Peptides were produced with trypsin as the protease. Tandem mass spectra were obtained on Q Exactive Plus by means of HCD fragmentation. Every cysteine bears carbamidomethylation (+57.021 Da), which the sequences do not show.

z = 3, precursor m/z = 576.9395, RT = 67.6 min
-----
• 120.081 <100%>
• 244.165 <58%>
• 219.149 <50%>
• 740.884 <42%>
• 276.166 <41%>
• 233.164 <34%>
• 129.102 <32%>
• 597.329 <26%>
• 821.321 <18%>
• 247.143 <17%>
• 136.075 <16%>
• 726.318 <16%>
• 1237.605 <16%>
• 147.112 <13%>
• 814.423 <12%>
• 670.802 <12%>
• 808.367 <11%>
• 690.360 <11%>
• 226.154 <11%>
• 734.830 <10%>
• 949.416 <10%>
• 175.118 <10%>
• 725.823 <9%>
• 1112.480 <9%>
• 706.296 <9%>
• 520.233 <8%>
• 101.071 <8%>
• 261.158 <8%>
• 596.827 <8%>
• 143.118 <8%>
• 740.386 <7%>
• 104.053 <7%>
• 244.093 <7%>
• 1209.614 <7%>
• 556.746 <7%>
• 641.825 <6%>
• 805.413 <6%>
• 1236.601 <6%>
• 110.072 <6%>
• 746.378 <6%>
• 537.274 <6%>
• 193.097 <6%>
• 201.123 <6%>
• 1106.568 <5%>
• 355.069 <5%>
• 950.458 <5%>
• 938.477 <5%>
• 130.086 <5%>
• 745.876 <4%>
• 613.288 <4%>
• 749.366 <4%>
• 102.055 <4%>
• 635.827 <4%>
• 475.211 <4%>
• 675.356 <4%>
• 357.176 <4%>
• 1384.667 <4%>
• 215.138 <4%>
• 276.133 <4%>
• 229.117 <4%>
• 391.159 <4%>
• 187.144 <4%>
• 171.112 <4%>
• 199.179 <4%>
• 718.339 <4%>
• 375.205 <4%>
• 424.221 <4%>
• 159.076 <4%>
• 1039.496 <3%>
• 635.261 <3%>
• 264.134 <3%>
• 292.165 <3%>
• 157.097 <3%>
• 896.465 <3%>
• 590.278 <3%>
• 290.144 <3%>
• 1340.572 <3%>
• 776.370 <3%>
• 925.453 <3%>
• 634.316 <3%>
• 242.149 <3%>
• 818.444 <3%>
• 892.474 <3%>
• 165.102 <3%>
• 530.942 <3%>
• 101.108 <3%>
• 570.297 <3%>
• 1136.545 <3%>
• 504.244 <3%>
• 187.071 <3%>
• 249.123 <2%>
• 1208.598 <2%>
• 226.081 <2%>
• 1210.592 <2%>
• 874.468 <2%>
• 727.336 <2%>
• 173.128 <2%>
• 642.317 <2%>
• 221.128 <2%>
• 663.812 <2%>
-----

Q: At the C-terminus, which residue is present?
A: Arginine (R).

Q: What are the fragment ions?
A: 175.118 is y1 +R; 276.166 is y2 +T; 520.233 is y4 +ED; 635.261 is y5 +D; 706.296 is y6 +A; 821.321 is y7 +D; 949.416 is y8 +K; 475.211 is y8++; 1112.480 is y9 +Y; 556.746 is y9++; 613.288 is y10++ +I; 1340.572 is y11 +D; 670.802 is y11++; 734.830 is y12++ +Q; 808.367 is y13++ +F; 261.158 is b2 +LF; 504.244 is b4 +QD; 727.336 is b12++; 725.823 is y12-H2O++; 726.318 is y12-NH3++; 233.164 is a2; 357.176 is QDI internal; 391.159 is FQD internal; 101.071 is imm Q; 101.108 is imm K; 102.055 is imm E; 120.081 is imm F; 136.075 is imm Y

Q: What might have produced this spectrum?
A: {"LFQDIYKDADEDTR": 0.99}

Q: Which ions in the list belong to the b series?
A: b2, b4 and b12.